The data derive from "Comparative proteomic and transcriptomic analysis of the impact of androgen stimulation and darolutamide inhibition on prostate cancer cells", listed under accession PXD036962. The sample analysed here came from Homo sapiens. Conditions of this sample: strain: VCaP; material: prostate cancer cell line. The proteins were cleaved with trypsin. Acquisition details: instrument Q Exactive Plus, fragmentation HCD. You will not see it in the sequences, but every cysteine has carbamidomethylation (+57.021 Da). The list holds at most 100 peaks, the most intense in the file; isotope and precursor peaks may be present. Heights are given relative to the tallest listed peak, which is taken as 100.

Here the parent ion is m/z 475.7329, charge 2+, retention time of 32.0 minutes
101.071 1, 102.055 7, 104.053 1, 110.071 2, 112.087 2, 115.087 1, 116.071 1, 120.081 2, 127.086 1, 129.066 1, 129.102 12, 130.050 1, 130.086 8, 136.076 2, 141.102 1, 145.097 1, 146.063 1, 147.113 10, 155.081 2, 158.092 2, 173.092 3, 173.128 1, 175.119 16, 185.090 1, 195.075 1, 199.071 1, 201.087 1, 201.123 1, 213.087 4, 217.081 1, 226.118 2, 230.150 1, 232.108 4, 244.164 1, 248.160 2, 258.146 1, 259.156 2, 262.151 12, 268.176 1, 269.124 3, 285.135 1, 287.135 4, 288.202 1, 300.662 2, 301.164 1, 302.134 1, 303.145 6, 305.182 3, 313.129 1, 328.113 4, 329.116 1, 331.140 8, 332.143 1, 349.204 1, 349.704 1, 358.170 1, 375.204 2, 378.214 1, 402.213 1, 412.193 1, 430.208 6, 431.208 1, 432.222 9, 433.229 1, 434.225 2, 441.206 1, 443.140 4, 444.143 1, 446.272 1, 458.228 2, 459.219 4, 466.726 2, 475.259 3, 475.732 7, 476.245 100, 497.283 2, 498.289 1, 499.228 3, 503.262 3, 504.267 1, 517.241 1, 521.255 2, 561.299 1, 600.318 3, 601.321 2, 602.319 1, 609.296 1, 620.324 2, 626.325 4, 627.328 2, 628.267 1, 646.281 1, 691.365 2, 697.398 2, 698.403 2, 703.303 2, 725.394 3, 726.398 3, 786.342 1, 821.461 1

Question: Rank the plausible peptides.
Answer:
  QMKEEGTK [firm, 99%]

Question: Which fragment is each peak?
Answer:
m/z 129.102: y1-H2O
m/z 147.113: y1
m/z 130.086: y1-NH3
m/z 475.732: parent++
m/z 102.055: imm E
m/z 232.108: a2
m/z 305.182: y3
m/z 499.228: b4-H2O
m/z 248.160: y2
m/z 703.303: b6
m/z 466.726: parent-H2O++
m/z 434.225: y4
m/z 691.365: y6
m/z 517.241: b4
m/z 646.281: b5
m/z 230.150: y2-H2O
m/z 786.342: b7-H2O
m/z 628.267: b5-H2O
m/z 104.053: imm M
m/z 101.071: a1